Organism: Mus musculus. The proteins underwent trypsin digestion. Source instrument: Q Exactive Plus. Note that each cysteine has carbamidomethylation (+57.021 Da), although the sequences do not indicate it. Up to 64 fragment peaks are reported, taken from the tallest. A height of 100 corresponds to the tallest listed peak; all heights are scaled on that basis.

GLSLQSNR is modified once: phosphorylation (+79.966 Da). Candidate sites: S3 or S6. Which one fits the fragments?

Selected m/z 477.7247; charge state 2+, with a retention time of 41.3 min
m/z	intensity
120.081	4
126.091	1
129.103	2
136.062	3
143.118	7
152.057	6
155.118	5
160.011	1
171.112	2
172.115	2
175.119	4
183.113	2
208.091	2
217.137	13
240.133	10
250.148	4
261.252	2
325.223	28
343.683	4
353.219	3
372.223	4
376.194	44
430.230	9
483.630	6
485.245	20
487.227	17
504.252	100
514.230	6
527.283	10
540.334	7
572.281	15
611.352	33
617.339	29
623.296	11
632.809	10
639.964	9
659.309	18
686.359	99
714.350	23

Supporting ion data: y(3) at 376.194, y(4) at 504.252 and y(5) at 617.339. Fit: S3, not S6. The modification is assigned to S3: GLS(ph)LQSNR.

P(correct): 0.99
Peak annotations:
a(2)	143.118
b(2)	171.112
y(1)	175.119
b(3)-H3PO4	240.133
y(6)-H3PO4++	343.683
b(4)-H3PO4	353.219
y(3)	376.194
y(4)-NH3	487.227
y(4)	504.252
y(5)	617.339
y(6)-H3PO4	686.359